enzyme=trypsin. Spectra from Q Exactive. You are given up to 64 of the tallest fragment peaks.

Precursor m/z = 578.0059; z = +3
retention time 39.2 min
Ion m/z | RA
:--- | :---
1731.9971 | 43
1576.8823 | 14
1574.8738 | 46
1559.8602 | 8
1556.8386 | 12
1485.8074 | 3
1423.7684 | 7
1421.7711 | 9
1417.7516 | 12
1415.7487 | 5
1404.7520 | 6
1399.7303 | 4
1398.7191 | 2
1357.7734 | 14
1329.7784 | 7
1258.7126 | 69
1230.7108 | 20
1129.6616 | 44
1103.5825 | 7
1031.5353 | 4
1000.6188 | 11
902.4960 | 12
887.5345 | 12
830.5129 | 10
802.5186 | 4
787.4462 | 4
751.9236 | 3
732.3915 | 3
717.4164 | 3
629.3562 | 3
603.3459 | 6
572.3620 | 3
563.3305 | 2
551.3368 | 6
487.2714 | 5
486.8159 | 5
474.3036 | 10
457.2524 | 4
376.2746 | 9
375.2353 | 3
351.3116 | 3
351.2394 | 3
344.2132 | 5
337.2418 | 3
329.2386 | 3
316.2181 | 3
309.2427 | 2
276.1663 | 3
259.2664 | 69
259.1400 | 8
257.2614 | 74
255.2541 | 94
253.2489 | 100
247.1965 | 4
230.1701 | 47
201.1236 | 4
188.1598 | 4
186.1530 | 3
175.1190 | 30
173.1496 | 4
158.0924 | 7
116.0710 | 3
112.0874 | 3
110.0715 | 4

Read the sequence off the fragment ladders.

Precursor neutral mass is 1730.996 Da (m/z 578.0059, charge state 3+).

y ladder, read from the C-terminal end, beginning with water plus a proton (19.018):
y1 175.1190: +156.1012 = R
y2 276.1663: +101.0473 = T
y3 375.2353: +99.0690 = V
y4 474.3036: +99.0683 = V
y5 603.3459: +129.0423 = E
y6 732.3915: +129.0456 = E
y8 902.4960: +170.1045 = a gap (could be A + V, or G + L/I, in either order)
y9 1031.5353: +129.0393 = E
Last y ion to whole peptide (MH+): 700.47 = a gap (could be K(+229.16) + N, after taking off the terminal +229.16, in either order)

b series from the N-terminal end, starting value H+ (1.007):
b1 344.2132: +343.2059 = N with the terminal +229.16
b3 830.5129: +486.2997 = a gap (could be E + K(+229.16), in either order)
b4 887.5345: +57.0216 = G
b5 1000.6188: +113.0843 = L/I
b6 1129.6616: +129.0428 = E
b7 1258.7126: +129.0510 = E
b8 1357.7734: +99.0608 = V
Spacing between the final b ion and MH+ minus water: 356.22 = an unresolved gap

Joining the ladders at b 344.2132 and y 1031.5353: 357.26 = K(+229.16)

The match is [TMT6plex]-NK[TMT6plex]EGLEEVVTR (calculated mass 1730.993 Da). The ladders do not distinguish L from I.

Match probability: 0.99
Fragment annotation: {"immonium R-17": 112.0874, "y1-17": 158.0924, "y1": 175.1190, "intact tag": 230.1701, "y2-17": 259.1400, "y2": 276.1663, "a1": 316.2181, "b1": 344.2132, "b2(2+)": 351.2394, "y3": 375.2353, "y4": 474.3036, "y5": 603.3459, "y6": 732.3915, "a3": 802.5186, "b3": 830.5129, "b4": 887.5345, "y8": 902.4960, "b5": 1000.6188, "y9": 1031.5353, "b6": 1129.6616, "a7": 1230.7108, "b7": 1258.7126, "a8": 1329.7784, "b8": 1357.7734, "precursor": 1731.9971}